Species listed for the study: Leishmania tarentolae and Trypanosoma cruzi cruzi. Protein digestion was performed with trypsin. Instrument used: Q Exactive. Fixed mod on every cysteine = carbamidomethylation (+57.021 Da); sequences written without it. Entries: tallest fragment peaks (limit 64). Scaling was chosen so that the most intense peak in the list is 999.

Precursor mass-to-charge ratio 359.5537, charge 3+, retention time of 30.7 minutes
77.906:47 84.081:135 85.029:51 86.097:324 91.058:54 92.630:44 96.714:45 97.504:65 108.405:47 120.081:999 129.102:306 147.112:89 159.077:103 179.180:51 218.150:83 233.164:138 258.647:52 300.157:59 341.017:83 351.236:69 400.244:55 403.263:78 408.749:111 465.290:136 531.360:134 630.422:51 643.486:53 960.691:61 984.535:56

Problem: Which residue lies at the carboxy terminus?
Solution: Lysine, written K.

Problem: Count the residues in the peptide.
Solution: 10 amino acid residues.

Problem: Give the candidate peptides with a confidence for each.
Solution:
1) FIDAVKGKAK 99%

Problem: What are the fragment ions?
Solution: 84.081 = immonium K-NH3, 86.097 = immonium L/I, 120.081 = immonium F, 129.102 = y1-H2O, 147.112 = y1, 218.150 = y2, 233.164 = a2, 300.157 = IDA internal, 351.236 = y7(2+), 403.263 = y4, 408.749 = y8(2+), 465.290 = y9(2+), 531.360 = y5, 630.422 = y6

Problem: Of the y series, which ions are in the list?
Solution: y1, y2, y4, y5, y6, y7, y8 and y9.

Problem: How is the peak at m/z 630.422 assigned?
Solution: The signal at m/z 630.422 is annotated y6: the last 6 residues (VKGKAK), charge 1+.

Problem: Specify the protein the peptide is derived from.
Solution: Uncharacterized protein (C3747_33g219, A0A2V2X438, Trypanosoma cruzi), residues 154 to 163 (not unique: other genes encoding it, 1).